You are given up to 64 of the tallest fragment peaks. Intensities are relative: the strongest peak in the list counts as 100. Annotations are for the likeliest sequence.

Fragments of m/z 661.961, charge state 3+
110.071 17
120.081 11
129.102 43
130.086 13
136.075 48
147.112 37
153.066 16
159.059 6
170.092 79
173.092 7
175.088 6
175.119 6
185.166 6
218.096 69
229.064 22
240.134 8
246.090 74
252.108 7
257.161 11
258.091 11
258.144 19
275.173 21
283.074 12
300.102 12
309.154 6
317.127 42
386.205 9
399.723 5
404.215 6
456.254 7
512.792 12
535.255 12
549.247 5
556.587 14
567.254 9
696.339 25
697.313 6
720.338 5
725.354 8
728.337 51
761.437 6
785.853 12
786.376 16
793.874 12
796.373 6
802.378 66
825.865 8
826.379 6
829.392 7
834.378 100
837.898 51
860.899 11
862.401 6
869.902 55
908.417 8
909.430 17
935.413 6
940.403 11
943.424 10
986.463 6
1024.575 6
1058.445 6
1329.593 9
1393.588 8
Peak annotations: 147.112 y1 +K; 275.173 y2 +Q; 404.215 y3 +E; 535.255 y4 +M; 728.337 y11++; 785.853 y12++ +D; 834.378 y13++ +P; 556.587 y13+++; 869.902 y14++ +A; 935.413 y15++ +M; 246.090 b2 +NM; 317.127 b3 +A; 129.102 y1-H2O; 130.086 y1-NH3; 257.161 y2-H2O; 258.144 y2-NH3; 386.205 y3-H2O; 696.339 y11-CH4SO++; 802.378 y13-CH4SO++; 825.865 y13-NH3++; 837.898 y14-CH4SO++; 860.899 y14-H2O++; 229.064 b2-NH3; 300.102 b3-NH3; 909.430 b8-NH3; 218.096 a2; 725.354 int PDLRQD; 120.081 imm. F
Putative IDs:
  NMAPDLRQDFNM(ox)MEQK | near certain, 98%
Mods: oxidation on M12
Chemical formula: C81H130N24O28S3
Theoretical neutral mass: 1982.8649 Da
Intensity explained: 67%

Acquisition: The study covers Homo sapiens and Mus musculus. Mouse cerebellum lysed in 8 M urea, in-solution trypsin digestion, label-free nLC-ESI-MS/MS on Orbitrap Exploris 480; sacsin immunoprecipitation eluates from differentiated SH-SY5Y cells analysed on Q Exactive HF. The peptides result from digestion with trypsin. Method used for fragmentation: HCD.